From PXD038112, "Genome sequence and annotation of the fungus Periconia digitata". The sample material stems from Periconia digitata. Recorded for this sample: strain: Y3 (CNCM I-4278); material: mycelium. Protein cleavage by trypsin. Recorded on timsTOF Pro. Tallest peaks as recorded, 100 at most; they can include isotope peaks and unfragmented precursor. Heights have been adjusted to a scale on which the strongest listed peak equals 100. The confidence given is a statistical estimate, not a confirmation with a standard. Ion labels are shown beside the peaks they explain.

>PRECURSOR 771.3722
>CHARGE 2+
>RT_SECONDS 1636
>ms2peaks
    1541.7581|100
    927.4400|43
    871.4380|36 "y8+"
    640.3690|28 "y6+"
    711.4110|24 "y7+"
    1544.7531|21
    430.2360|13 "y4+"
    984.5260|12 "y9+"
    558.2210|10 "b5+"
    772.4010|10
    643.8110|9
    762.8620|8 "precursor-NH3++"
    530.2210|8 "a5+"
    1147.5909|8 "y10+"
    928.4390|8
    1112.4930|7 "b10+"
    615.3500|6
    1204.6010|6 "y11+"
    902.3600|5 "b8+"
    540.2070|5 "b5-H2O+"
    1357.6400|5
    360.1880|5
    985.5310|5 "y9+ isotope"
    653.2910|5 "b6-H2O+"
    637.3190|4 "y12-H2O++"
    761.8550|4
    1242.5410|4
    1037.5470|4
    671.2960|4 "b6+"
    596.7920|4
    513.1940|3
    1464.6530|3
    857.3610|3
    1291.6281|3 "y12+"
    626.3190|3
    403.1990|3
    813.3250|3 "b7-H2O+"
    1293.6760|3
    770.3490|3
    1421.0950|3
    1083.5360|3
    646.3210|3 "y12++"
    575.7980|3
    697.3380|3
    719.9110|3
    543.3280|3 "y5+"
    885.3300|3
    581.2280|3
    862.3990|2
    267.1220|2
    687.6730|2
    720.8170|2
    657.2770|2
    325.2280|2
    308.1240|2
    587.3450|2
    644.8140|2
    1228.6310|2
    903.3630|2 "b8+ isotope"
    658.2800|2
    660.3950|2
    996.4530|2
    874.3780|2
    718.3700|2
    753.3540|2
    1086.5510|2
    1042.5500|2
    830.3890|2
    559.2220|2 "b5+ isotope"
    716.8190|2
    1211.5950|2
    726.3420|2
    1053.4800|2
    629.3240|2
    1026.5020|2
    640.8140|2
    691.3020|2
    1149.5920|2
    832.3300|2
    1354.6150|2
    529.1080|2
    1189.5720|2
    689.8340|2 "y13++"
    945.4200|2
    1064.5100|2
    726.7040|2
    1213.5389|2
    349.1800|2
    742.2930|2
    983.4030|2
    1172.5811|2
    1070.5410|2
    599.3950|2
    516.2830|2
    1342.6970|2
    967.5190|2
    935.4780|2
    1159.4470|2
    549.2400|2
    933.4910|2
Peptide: YSSGYLC[Carbamidomethyl]APLPASR
P(correct): 99%
PTMs: carbamidomethylation on C7
Calculated mass: 1540.7344 Da
Precursor error: -3.0 ppm
Intensity explained: 37%
Protein match: 3,4-dihydroxy-2-butanone 4-phosphate synthase (PDIGIT_LOCUS3434, A0A9W4XG24)
Species: Periconia digitata
Neutral mass: 1540.730 Da